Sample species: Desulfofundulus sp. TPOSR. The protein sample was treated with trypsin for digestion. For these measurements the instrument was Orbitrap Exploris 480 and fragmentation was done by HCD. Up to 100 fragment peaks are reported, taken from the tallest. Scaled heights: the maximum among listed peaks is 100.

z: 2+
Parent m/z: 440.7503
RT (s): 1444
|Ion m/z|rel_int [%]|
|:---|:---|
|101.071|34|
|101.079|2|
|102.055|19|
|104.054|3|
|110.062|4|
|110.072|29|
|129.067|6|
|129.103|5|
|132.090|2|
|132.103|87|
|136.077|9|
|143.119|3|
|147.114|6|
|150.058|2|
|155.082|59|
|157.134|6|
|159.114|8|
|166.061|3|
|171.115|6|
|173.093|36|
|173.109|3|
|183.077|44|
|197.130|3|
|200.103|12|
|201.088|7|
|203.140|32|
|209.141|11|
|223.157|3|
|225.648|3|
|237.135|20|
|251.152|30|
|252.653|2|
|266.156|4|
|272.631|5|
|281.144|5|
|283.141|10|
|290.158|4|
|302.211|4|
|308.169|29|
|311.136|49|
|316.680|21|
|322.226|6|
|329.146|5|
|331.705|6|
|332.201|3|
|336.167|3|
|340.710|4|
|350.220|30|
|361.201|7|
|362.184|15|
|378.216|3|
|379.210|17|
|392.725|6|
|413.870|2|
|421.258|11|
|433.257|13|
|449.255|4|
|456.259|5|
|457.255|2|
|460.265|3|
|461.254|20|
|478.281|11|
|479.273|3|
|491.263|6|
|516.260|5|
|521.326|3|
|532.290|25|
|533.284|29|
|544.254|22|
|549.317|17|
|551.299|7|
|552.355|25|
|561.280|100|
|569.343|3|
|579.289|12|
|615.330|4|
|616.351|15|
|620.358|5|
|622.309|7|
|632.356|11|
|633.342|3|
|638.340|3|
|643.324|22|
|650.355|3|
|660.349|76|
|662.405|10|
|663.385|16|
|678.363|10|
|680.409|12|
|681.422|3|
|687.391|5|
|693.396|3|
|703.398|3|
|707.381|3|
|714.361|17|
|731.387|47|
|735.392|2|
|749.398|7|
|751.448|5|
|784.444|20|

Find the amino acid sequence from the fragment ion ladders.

Precursor record: m/z 440.7503 | charge 2+ | neutral mass 879.486 Da.

y-ion ladder, read starting at the C-terminus, from H2O plus a proton (19.018):
y1 132.103: +113.085 = L/I
y2 203.140: +71.037 = A
y3 302.211: +99.071 = V
y5 552.355: +250.144 = a gap that fits H + L/I (order open)
y6 680.409: +128.054 = Q
y7 751.448: +71.039 = A
Gap from the last y ion to MH+: 129.05 = E

b ladder, starting at 1.007 for a proton, read from the N-terminus:
b2 201.088: +200.081 = a gap that fits A + E, or C + P (order open)
b3 329.146: +128.058 = Q
b5 579.289: +250.143 = a gap that fits H + L/I (order open)
b6 678.363: +99.074 = V
b7 749.398: +71.035 = A
From the final b ion to the whole peptide (MH+ minus water): 113.08 = L/I

Combined: EAQ(250.143 Da)VAL. These steps give only the mass of each gap. Any L could be I.

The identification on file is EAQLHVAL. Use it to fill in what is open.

Gap 250.143 -> LH (250.143)
Calculated mass 879.481 Da; observed 879.486 Da.

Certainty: 98%
Marked peaks:
Q immonium	101.071
a1+	102.055
H immonium	110.072
y1+	132.103
internal-VA-CO	143.119
internal-VA	171.115
a2+	173.093
b2-H2O+	183.077
internal-AQ	200.103
b2+	201.088
y2+	203.140
internal-HV-CO	209.141
internal-LH-CO	223.157
internal-HV	237.135
internal-LH	251.152
b5-H2O++	281.144
y3+	302.211
b3-H2O+	311.136
b3+	329.146
y6-NH3++	332.201
y6++	340.710
internal-LHV	350.220
internal-QLH	379.210
y4-H2O+	421.258
internal-QLHV	478.281
a5+	551.299
y5+	552.355
b5-H2O+	561.280
b5+	579.289
b6-H2O+	660.349
y6-NH3+	663.385
b6+	678.363
y6+	680.409
b7-H2O+	731.387
b7+	749.398
y7+	751.448